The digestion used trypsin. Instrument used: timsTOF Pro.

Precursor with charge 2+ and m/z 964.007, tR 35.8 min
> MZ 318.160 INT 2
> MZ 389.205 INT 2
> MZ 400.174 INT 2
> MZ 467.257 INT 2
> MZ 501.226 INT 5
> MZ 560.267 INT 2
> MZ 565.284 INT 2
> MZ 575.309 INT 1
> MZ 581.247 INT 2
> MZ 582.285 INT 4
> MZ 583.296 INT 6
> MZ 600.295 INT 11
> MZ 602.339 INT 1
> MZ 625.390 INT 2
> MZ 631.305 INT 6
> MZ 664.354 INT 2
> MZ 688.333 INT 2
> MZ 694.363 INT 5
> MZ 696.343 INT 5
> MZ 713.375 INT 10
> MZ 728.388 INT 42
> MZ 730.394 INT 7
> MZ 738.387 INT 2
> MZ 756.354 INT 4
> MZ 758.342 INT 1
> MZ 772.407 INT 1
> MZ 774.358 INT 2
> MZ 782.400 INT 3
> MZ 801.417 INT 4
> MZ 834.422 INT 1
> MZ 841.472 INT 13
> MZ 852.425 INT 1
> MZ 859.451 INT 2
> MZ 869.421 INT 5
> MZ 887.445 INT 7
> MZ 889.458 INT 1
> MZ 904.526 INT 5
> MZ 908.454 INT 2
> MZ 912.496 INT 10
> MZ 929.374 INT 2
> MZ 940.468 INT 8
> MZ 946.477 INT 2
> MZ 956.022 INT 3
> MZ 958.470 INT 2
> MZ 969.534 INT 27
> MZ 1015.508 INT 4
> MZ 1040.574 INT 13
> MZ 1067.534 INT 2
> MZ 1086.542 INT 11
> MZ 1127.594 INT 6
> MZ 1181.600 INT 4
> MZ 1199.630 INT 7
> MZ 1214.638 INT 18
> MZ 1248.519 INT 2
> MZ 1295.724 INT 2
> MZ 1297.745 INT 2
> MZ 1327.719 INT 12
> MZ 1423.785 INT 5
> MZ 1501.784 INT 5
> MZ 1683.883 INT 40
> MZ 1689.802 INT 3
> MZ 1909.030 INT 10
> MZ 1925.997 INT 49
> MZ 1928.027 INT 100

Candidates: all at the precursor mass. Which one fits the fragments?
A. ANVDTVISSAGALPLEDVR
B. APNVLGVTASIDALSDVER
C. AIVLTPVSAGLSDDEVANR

A, sequence ANVDTVISSAGALPLEDVR.

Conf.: 0.99
What each peak is: 728.39 y6+; 841.47 y7+; 969.53 y9+; 1040.57 y10+; 1127.59 y11+; 1214.64 y12+; 1327.72 y13+; 664.35 y13++; 501.23 b5+; 600.30 b6+; 713.38 b7+; 887.45 b9+; 958.47 b10+; 1015.51 b11+; 1086.54 b12+; 1199.63 b13+; 582.29 b6-H2O+; 696.34 b7-NH3+; 782.40 b8-H2O+; 869.42 b9-H2O+; 940.47 b10-H2O+; 1181.60 b13-H2O+; 859.45 a9+